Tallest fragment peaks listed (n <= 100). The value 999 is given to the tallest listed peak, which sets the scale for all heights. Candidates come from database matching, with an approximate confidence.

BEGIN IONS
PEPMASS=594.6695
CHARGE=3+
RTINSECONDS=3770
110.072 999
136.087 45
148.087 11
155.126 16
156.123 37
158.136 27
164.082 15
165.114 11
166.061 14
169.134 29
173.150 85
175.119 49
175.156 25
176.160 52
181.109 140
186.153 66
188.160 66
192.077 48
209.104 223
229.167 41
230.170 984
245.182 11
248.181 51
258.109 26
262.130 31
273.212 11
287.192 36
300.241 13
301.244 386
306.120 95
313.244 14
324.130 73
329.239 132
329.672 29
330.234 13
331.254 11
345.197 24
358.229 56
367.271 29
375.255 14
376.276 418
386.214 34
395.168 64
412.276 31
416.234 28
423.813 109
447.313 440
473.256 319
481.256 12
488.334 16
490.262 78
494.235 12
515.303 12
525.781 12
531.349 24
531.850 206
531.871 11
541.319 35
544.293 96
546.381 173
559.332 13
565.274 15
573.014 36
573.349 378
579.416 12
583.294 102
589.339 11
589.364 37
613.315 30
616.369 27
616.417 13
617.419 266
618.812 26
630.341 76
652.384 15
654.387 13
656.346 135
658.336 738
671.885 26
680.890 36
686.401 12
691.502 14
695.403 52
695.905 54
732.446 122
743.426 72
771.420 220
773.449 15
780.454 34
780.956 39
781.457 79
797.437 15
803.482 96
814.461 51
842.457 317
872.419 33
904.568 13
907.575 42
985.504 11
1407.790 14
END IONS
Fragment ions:
imm(H): 110.072
intact tag: 230.170
b5: 658.336
y2: 447.313
y1: 376.276
b3: 473.256
b7: 842.457
y4: 617.419
int. AH: 209.104
b6: 771.420
y3: 546.381
int. AH-CO: 181.109
y5: 732.446
b10 2+: 583.294
y6: 803.482
b4: 544.293
b8 2+: 490.262
a5: 630.341
int. HAD: 324.130
a6: 743.426
int. AHAD: 395.168
b2: 358.229
a7: 814.461
b1: 287.192
b11 2+: 618.812
int. ADA: 258.109
a2: 330.234
b8-H2O 2+: 481.256
b9 2+: 525.781
Proposed peptide: [TMT6plex]-GADANLAHADAVAK[TMT6plex] (firm, 99%)
Chemical formula: C71[13C]8H130N20[15N]2O24 | Monoisotopic mass: 1780.9837 Da | Matched intensity: 66% | Bond coverage: 13 of 13 | Precursor neutral mass: 1780.987 Da

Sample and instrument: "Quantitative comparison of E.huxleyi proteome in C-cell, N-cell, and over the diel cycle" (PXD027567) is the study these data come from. Sample from Emiliania huxleyi. Enzymatic digestion was performed using trypsin. The peptide ions were fragmented by HCD; the mass spectrometer was Q Exactive HF.